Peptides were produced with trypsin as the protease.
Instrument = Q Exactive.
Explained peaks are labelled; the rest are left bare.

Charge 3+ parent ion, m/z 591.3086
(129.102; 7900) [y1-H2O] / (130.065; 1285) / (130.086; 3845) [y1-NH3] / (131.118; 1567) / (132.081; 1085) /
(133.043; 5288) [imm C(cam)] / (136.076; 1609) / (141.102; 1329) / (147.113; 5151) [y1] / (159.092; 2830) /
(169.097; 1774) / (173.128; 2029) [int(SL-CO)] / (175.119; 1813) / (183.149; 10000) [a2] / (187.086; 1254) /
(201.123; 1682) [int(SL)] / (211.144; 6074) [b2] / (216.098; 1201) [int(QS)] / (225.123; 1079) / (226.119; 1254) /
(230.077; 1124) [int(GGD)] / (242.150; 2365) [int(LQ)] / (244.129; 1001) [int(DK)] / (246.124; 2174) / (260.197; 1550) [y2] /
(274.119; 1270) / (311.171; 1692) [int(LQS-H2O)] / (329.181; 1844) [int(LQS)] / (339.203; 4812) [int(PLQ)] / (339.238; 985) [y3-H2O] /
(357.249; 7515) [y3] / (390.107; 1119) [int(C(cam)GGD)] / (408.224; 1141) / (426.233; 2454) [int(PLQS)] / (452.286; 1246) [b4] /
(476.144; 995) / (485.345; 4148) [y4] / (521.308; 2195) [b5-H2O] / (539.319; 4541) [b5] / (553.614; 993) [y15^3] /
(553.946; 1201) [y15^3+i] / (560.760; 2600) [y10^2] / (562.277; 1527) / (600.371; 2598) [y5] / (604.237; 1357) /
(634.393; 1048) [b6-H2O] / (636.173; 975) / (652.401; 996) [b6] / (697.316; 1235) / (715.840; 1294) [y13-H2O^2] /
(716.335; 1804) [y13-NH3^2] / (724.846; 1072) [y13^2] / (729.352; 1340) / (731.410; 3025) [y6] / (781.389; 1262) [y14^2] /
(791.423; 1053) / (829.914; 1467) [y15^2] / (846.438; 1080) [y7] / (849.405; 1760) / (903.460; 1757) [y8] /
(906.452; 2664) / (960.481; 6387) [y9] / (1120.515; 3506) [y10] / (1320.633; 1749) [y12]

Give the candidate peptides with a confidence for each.
IPLQSLC(cam)GGDMDKPIK (prob. 99%)